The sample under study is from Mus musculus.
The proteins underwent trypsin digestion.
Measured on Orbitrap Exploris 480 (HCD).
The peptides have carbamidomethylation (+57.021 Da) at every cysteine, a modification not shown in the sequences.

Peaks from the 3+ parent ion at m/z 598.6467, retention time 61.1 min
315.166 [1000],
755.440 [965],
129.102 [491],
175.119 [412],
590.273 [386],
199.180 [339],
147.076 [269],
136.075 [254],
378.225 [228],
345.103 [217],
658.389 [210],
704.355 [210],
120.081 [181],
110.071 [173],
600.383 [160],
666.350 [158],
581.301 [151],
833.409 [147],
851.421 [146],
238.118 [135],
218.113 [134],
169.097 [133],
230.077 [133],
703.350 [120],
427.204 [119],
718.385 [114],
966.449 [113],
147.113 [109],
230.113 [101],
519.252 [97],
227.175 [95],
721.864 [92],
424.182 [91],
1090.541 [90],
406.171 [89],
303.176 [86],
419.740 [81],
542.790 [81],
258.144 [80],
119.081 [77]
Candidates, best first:
  LITQTFN[+0.9840]HHNQLAQK (very low, 20%)
  LITQTFNHHN[+0.9840]QLAQK (very low, 15%)
  LITQTFNHHNQLAQ[+0.9840]K (very low, 10%)
  LITQTFNHHNQ[+0.9840]LAQK (very low, 10%)
  other (low, 45%)
These differ only in where the modification sits.
Peak annotations (best match):
mz,ion
147.113,y1
1090.541,y9
227.175,b2
129.102,y1-H2O
258.144,y2-NH3
199.180,a2
110.071,imm H
120.081,imm F